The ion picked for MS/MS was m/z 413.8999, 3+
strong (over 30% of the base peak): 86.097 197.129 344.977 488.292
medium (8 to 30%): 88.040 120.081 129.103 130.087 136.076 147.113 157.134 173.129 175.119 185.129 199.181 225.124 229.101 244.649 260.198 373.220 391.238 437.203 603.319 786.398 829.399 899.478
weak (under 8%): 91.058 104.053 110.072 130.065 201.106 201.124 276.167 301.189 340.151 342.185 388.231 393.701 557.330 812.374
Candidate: no peptide assigned
Precursor neutral mass: 1238.678 Da

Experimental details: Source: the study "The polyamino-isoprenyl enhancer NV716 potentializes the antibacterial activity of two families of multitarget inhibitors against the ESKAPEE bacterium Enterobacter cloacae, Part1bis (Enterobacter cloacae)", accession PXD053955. Organism: Enterobacter cloacae. Recorded for this sample: strain: ATCC 23355; material: cell lysate; extract: streptavidin enrichment of click-labelled proteins. Digestion of the proteins employed trypsin. Data were collected on Q Exactive Plus. Peaks come from MaxQuant's processed lists, in which most multiply charged fragments are given as 1+.